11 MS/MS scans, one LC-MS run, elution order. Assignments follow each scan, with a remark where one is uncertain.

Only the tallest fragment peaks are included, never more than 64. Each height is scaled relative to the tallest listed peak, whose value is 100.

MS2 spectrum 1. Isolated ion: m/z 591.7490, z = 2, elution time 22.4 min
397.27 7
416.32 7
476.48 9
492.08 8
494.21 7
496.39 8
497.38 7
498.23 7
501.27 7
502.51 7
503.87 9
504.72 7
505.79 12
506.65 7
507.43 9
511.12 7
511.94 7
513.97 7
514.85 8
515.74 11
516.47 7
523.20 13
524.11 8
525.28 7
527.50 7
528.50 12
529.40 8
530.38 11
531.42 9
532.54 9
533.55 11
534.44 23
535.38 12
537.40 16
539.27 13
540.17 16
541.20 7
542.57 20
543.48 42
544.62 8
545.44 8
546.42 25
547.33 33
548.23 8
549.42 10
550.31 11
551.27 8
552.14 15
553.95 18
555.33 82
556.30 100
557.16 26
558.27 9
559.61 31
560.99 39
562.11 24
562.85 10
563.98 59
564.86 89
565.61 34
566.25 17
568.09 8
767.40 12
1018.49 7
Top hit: RGSDY[+79.9663]ETFK
P(correct): 0.45
Other possibilities: n/a
Marked peaks: 416.32: b4, 767.40: y5, 1018.49: b8-H2O

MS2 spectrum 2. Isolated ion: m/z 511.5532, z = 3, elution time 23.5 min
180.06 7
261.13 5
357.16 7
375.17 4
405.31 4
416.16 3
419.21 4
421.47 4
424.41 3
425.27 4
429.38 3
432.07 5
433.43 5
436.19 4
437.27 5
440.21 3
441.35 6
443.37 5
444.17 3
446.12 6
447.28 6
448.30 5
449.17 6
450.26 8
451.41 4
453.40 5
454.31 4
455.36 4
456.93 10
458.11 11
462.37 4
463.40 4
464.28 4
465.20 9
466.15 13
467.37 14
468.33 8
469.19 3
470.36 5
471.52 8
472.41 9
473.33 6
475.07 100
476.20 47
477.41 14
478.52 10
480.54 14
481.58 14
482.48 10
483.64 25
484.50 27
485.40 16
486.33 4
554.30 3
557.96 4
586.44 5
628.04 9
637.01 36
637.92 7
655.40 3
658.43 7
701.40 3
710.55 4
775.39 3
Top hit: LM[+15.9949]TGDTY[+79.9663]TAHAGAK
P(correct): 0.95
Other possibilities: n/a
Marked peaks: 261.13: b2, 419.21: b4, 465.20: y5-H2O, 466.15: y5-NH3, 554.30: y6, 637.01: y12^2, 655.40: y7

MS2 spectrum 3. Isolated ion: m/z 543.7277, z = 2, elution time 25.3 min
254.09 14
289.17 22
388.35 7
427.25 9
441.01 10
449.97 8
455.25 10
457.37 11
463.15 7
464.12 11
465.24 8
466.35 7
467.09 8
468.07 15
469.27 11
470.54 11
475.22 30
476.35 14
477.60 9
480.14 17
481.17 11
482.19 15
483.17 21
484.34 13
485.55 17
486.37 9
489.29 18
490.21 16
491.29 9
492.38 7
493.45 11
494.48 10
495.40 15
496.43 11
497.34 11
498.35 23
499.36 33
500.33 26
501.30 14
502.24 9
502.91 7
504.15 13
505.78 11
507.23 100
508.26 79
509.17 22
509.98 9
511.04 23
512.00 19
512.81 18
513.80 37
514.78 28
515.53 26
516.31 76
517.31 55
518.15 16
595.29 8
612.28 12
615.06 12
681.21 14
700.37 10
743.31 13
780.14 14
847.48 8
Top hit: [-17.0265]-QQY[+79.9663]ESVAAK
P(correct): 0.90
Other possibilities: n/a
Marked peaks: 289.17: y3, 388.35: y4, 455.25: a3, 475.22: y5, 483.17: b3, 595.29: b4-NH3, 612.28: b4, 681.21: b5-H2O, 847.48: y7

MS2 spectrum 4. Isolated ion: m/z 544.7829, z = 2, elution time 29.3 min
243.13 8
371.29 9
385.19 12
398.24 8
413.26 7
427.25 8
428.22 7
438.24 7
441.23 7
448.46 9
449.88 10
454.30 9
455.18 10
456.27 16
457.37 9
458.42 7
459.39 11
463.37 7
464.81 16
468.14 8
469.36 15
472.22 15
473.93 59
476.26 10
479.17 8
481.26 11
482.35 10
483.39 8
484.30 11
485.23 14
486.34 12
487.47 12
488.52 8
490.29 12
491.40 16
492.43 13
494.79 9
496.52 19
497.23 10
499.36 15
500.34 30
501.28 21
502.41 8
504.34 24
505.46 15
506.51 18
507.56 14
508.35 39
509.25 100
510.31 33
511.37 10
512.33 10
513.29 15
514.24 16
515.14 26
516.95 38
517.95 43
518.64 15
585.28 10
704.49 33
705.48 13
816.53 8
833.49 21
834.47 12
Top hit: ASPESLDLTR
P(correct): 0.98
Other possibilities: n/a
Marked peaks: 371.29: y3-H2O, 385.19: b4, 454.30: b5-H2O, 472.22: b5, 504.34: y4, 509.25: y9^2, 585.28: b6, 704.49: y6, 705.48: y6 M+1, 816.53: y7-NH3, 833.49: y7, 834.47: y7 M+1

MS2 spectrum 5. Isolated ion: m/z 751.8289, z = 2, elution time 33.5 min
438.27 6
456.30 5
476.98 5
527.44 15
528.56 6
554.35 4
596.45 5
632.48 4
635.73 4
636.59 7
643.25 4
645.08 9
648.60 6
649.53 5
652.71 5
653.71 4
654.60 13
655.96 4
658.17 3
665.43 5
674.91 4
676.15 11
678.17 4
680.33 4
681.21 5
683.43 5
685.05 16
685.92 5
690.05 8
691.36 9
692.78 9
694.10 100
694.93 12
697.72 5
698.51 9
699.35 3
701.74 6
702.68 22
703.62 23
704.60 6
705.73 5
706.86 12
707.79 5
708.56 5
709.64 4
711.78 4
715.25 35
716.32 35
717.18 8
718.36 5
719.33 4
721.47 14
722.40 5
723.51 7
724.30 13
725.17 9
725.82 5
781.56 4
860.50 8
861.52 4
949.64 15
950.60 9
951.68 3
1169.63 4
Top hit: TPTSS[+79.9663]PASS[+79.9663]PLVAK
P(correct): 0.30
Other possibilities: TPT[+79.9663]SSPASS[+79.9663]PLVAK [0.20]; T[+79.9663]PTSSPASS[+79.9663]PLVAK [0.15]; TPTS[+79.9663]SPASS[+79.9663]PLVAK [0.15]
Marked peaks for the leading candidate: 456.30: b5-H3PO4, 527.44: y5, 528.56: y5 M+1, 554.35: b5, 596.45: y6-H3PO4, 683.43: y7-H3PO4, 694.10: y6, 694.93: y6 M+1, 949.64: y9, 950.60: y9 M+1

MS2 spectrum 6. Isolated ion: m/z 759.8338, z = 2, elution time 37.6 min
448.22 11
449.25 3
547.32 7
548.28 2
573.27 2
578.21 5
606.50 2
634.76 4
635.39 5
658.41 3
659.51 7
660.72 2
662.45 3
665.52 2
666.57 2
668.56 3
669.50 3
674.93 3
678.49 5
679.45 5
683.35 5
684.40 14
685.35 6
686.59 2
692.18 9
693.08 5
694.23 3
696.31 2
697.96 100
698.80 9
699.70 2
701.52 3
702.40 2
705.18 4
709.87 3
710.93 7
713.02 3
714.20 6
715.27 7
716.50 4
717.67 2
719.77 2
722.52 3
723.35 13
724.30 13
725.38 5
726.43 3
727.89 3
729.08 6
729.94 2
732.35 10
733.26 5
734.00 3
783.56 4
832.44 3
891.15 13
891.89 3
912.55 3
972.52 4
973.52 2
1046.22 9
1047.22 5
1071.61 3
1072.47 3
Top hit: YSLY[+79.9663]EVHVSGER
P(correct): 0.90
Other possibilities: n/a
Marked peaks: 448.22: y4, 449.25: y4 M+1, 547.32: y5, 548.28: y5 M+1, 684.40: y6, 685.35: y6 M+1, 912.55: y8, 972.52: b7, 973.52: b7 M+1, 1071.61: b8, 1072.47: b8 M+1

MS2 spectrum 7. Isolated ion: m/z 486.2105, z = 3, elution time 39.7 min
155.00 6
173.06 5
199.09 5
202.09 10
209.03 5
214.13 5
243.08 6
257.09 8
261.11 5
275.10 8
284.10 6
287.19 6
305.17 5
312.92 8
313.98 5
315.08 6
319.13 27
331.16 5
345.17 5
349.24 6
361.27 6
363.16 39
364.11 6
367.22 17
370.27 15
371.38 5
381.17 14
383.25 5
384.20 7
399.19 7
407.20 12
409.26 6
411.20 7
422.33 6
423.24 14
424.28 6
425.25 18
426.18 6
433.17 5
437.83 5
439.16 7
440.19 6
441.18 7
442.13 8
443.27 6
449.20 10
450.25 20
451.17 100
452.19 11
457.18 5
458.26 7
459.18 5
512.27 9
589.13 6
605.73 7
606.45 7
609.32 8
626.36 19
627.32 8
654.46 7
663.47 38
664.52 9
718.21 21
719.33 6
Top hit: MDY[+79.9663]VEINIDHK
P(correct): 0.99
Other possibilities: n/a
Marked peaks: 284.10: y2, 370.27: y6^2, 381.17: y3-H2O, 399.19: y3, 407.20: b6-H2O^2, 512.27: y4, 589.13: b4, 609.32: y5-NH3, 626.36: y5, 627.32: y5 M+1, 663.47: y10^2, 718.21: b5, 719.33: b5 M+1

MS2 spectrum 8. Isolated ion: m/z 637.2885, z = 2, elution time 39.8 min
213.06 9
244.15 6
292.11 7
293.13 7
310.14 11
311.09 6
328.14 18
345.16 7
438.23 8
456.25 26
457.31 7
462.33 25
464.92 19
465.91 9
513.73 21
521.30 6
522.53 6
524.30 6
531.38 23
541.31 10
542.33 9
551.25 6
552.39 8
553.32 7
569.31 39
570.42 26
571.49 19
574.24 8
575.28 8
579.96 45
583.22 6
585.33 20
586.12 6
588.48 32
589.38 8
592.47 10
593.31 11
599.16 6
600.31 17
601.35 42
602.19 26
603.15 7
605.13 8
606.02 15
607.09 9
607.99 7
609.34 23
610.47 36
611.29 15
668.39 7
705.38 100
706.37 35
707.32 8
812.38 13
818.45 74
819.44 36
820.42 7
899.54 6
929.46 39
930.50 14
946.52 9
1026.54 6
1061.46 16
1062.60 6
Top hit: DPDQLY[+79.9663]TTLK
P(correct): 0.98
Other possibilities: n/a
Marked peaks: 213.06: b2, 310.14: b3-H2O, 328.14: b3, 438.23: b4-H2O, 456.25: b4, 457.31: b4 M+1, 462.33: y4, 464.92: y7-H2O^2, 531.38: y8^2, 541.31: a5, 551.25: b5-H2O, 569.31: b5, 579.96: y9^2, 705.38: y5, 706.37: y5 M+1, 812.38: b6, 818.45: y6, 819.44: y6 M+1, 929.46: y7-NH3, 930.50: y7-NH3 M+1, 946.52: y7, 1061.46: y8, 1062.60: y8 M+1

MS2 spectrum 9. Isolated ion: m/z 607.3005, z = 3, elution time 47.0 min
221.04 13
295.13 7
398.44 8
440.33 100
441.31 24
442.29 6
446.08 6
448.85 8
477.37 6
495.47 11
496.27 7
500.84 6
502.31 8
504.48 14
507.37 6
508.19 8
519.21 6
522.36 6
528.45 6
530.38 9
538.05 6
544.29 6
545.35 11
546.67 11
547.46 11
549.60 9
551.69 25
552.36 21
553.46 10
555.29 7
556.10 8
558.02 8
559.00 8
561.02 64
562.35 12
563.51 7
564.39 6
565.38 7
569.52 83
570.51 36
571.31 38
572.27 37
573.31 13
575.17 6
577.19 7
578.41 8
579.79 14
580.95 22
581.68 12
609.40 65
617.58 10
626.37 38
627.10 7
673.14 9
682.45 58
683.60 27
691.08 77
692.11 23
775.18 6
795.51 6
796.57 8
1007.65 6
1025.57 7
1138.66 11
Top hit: IHY[+79.9663]LDTTTLIEPAPR
P(correct): 0.90
Other possibilities: IHYLDT[+79.9663]TTLIEPAPR [0.05]
Marked peaks for the leading candidate: 221.04: y4^2, 398.44: y7^2, 440.33: y4, 441.31: y4 M+1, 448.85: y8^2, 504.48: b8-H2O^2, 552.36: y5-NH3, 553.46: y5-NH3 M+1, 561.02: b9-H2O^2, 569.52: y5, 570.51: y5 M+1, 617.58: b10-H2O^2, 626.37: b10^2, 682.45: y6, 683.60: y6 M+1, 691.08: b11^2, 775.18: b13^2, 795.51: y7, 1025.57: b8, 1138.66: b9

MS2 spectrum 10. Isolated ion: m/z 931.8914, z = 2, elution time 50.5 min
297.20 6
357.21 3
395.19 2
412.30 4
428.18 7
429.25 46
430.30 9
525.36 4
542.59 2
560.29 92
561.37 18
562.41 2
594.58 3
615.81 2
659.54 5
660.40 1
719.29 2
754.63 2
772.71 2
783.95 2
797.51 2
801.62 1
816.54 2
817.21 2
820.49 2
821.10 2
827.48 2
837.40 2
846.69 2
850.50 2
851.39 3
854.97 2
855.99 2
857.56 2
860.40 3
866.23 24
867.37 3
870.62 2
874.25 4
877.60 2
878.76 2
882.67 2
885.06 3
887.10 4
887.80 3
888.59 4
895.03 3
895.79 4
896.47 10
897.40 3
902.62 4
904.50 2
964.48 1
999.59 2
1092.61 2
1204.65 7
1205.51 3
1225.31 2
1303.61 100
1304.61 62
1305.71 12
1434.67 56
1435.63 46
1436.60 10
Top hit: [-17.0265]-QEGQVGHY[+79.9663]ELVMPQAN
P(correct): 0.90
Other possibilities: n/a
Marked peaks: 412.30: y4-NH3, 429.25: y4, 430.30: y4 M+1, 525.36: b5, 560.29: y5, 561.37: y5 M+1, 659.54: y6, 660.40: y6 M+1, 866.23: b15^2, 1204.65: b10, 1205.51: b10 M+1, 1303.61: b11, 1304.61: b11 M+1, 1434.67: b12, 1435.63: b12 M+1

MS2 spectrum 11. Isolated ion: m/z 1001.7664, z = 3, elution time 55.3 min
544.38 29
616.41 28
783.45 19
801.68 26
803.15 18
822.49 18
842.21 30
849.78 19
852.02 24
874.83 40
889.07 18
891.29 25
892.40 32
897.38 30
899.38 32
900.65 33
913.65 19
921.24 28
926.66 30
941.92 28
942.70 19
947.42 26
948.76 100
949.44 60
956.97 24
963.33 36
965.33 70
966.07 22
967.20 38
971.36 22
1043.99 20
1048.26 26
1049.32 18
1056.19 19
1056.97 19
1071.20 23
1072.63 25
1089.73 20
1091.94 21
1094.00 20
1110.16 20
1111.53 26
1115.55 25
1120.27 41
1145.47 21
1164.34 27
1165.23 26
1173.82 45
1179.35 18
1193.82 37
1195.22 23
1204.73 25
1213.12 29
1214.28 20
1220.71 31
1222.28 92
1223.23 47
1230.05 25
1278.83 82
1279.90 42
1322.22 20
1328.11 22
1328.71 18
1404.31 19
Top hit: YNAVLGFGALTPTS[+79.9663]PQSSHPDS[+79.9663]PENEK
P(correct): 0.65
Other possibilities: YNAVLGFGALTPTS[+79.9663]PQSS[+79.9663]HPDSPENEK [0.10]; YNAVLGFGALTPTSPQS[+79.9663]SHPDS[+79.9663]PENEK [0.10]; YNAVLGFGALTPTSPQSS[+79.9663]HPDS[+79.9663]PENEK [0.05]
Marked peaks for the leading candidate: 544.38: b5-NH3, 616.41: y5, 783.45: y6, 822.49: b8, 849.78: y14^2 or b16^2, 897.38: y8-H3PO4, 900.65: y15^2, 948.76: y16^2, 1056.19: y18^2, 1071.20: y20-H3PO4^2, 1120.27: y20^2, 1145.47: b22-H3PO4^2, 1193.82: y21^2, 1204.73: b12, 1222.28: y22^2, 1278.83: y23^2, 1328.11: y24^2

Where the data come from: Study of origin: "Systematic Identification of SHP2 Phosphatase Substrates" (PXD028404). Source organism: Homo sapiens. Sample details: strain: HEK293 SHP2 knockout; material: cells; genotype: SHP2 C459S/D425A substrate-trapping mutant; treatment: EGF; extract: global, PT66 phosphotyrosine antibody and PolyMAC enrichment. Digest: trypsin. Spectra from LTQ Orbitrap Velos, fragmentation method CID. Expect fragment mass errors of up to 0.5 m/z.